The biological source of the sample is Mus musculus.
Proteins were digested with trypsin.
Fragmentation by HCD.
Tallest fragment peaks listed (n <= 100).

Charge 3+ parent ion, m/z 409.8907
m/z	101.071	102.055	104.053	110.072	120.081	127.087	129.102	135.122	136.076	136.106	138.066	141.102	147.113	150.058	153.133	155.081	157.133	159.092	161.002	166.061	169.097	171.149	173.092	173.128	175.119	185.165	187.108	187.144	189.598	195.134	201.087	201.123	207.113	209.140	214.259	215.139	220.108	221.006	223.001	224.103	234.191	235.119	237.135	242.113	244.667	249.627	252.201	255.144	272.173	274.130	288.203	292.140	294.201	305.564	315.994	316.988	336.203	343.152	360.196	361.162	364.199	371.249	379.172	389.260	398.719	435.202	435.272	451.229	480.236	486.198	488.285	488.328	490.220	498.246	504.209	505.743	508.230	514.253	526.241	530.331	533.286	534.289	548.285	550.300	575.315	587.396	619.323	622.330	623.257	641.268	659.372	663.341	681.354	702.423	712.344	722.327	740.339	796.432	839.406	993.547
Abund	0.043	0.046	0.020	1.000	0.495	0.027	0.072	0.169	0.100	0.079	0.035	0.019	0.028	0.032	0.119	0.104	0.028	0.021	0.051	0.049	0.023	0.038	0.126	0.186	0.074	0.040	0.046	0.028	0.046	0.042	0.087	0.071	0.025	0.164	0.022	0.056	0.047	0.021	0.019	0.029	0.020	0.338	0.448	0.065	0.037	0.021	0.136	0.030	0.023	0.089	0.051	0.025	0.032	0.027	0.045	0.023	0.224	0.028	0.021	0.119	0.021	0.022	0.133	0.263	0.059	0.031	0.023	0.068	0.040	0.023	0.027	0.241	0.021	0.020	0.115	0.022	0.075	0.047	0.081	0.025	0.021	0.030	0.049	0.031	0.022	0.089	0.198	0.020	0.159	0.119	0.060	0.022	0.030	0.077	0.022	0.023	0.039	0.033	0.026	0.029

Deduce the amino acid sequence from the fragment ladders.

The precursor's neutral mass is 1226.650 Da, given m/z 409.8907 and charge 3+.

y-ion series, C-terminus onward, starting at 19.018 (water plus a proton):
y1 153.133: +134.115 = K(+6.02)
y2 252.201: +99.068 = V
y3 389.260: +137.059 = H
y4 488.328: +99.068 = V
y5 587.396: +99.068 = V
y6 702.423: +115.027 = D
y? 993.547: +291.124 = possibly Q + Y
Subtracting the last y ion from MH+: 234.11 = possibly A + Y, or F + S, or H + P

b fragments, read from the N-terminus, starting with one proton (1.007):
b2 235.119: +234.112 = possibly A + Y, or F + S, or H + P
b3 292.140: +57.021 = G
b4 379.172: +87.032 = S
b5 526.241: +147.069 = F
b6 641.268: +115.027 = D
b7 740.339: +99.071 = V
b8 839.406: +99.067 = V
Subtracting water and the last b ion from MH+: 370.24 = an unread stretch

Putting the steps together: [gap 234.112]GSFDVVHVK[Label:13C(6)]. This is not a full sequence.

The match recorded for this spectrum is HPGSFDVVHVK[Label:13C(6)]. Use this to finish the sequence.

The gap of 234.112 is HP, calculated 234.112.
Total: 1226.650 Da calculated, 1226.650 Da from the precursor.

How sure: firm
Annotated peaks:
110.072: H immonium
120.081: F immonium
127.087: PG-CO internal
135.122: y1-H2O
136.106: y1-NH3
153.133: y1
155.081: PG internal
195.134: y3 2+
209.140: VH-CO internal
224.103: PGS-H2O internal
234.191: y2-H2O
235.119: b2
237.135: VH internal
242.113: PGS internal
244.667: y4 2+
252.201: y2
274.130: b3-H2O
292.140: b3
294.201: y5 2+
336.203: VVH internal
361.162: b4-H2O
371.249: y3-H2O
379.172: b4
389.260: y3
435.272: VVHV internal
451.229: DVVH internal
488.328: y4
498.246: a5
504.209: PGSFD internal
508.230: b5-H2O
526.241: b5
587.396: y5
623.257: b6-H2O
641.268: b6
702.423: y6
712.344: a7
722.327: b7-H2O
740.339: b7
839.406: b8
993.547: y9